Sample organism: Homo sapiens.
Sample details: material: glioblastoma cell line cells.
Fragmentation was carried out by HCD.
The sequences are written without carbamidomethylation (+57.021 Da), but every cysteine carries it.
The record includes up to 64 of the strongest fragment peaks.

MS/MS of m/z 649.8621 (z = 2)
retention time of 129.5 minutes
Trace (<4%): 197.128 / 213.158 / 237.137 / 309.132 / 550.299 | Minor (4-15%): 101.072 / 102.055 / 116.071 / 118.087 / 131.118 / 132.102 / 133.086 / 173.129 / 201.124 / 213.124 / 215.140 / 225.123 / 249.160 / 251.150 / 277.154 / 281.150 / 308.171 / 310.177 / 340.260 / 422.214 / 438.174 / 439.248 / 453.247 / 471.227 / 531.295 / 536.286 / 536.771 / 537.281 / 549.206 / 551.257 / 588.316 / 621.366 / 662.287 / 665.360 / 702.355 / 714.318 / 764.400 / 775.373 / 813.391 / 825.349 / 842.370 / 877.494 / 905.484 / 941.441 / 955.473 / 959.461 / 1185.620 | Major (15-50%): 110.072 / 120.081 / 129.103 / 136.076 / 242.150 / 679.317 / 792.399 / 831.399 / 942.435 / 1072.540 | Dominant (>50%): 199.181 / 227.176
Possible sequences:
1) ILLQENGHIYV 0.99
Modifications: none
Precursor error: +5.1 ppm
Share of listed intensity explained: 62%
Backbone bonds with an ion: 10 of 10
Order not fixed by the main ion series: none
Interpreted peaks: 118.087 is y1, 281.150 is y2, 531.295 is y4, 588.316 is y5, 702.355 is y6, 831.399 is y7, 959.461 is y8, 1072.540 is y9, 536.771 is y9^2, 1185.620 is y10, 227.176 is b2, 340.260 is b3, 905.484 is b8, 453.247 is b8^2, 813.391 is y7-18, 941.441 is y8-18, 942.435 is y8-17, 471.227 is y8-18^2, 199.181 is a2, 877.494 is a8, 242.150 is internal-LQ, 249.160 is internal-IY-28, 251.150 is internal-HI, 277.154 is internal-IY, 308.171 is internal-GHI, 309.132 is internal-NGH, 422.214 is internal-NGHI, 438.174 is internal-ENGH, 101.072 is immonium Q, 102.055 is immonium E, 110.072 is immonium H, 136.076 is immonium Y